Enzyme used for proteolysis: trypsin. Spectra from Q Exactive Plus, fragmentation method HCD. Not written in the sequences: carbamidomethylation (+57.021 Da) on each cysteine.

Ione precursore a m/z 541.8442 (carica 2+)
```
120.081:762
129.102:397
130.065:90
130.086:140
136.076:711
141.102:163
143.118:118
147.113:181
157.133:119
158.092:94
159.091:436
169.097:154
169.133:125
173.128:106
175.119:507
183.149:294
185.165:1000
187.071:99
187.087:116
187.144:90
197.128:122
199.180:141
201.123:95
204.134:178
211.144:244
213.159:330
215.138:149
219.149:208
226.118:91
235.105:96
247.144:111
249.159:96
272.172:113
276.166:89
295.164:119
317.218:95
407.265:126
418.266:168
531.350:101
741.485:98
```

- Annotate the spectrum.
  147.113 y1+ +K, 204.134 y2+ +G, 317.218 y3+ +L, 418.266 y4+ +T, 531.350 y5+ +I, 741.485 y7+ +PI, 213.159 b2+ +VI, 129.102 y1-H2O+, 130.086 y1-NH3+, 185.165 a2+

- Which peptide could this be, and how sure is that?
  VIEPIITLGK
Chance of being right: 99%

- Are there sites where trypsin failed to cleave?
  It has none.

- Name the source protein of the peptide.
  Large ribosomal subunit protein bL17 (rplQ, A0A5S4EKZ6, Candidatus Accumulibacter), residues 47 to 56.